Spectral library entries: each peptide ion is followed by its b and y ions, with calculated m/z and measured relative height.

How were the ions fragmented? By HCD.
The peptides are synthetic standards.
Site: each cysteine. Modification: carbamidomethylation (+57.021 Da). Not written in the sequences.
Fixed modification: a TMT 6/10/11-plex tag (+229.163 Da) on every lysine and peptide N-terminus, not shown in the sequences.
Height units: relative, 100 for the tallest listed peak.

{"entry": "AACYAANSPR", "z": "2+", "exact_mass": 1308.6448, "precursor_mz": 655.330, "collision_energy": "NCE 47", "data": [[175.12, 43, "y1"], [272.17, 50, "y2"], [301.21, 65, "b1"], [359.20, 17, "y3"], [372.24, 41, "b2"], [473.25, 9, "y4"], [532.28, 100, "b3"], [544.28, 10, "y5"], [615.32, 10, "y6"], [695.34, 69, "b4"], [766.38, 49, "b5"], [778.38, 9, "y7"], [837.41, 22, "b6"], [938.41, 5, "y8"], [951.46, 11, "b7"], [1009.45, 12, "y9"], [1038.49, 3, "b8"]]}

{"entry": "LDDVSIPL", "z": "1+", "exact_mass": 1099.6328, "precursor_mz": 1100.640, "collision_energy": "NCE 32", "data": [[229.15, 4, "y2"], [343.25, 8, "b1"], [458.28, 20, "b2"], [573.31, 57, "b3"], [672.38, 22, "b4"], [759.41, 100, "b5"], [872.49, 51, "b6"], [969.55, 4, "b7"]]}

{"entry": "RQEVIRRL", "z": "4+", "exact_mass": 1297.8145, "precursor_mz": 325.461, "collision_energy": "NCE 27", "data": [[132.10, 3, "y1"], [193.64, 21, "b1 2+"], [222.66, 5, "y3 2+"], [257.67, 11, "b2 2+"], [279.20, 15, "y4 2+"], [288.20, 11, "y2"], [322.19, 100, "b3 2+"], [328.73, 58, "y5 2+"], [337.88, 15, "b6 3+"], [371.72, 37, "b4 2+"], [386.27, 8, "b1"], [389.91, 10, "b7 3+"], [393.25, 32, "y6 2+"], [428.27, 89, "b5 2+"], [457.28, 28, "y7 2+"], [506.32, 5, "b6 2+"]]}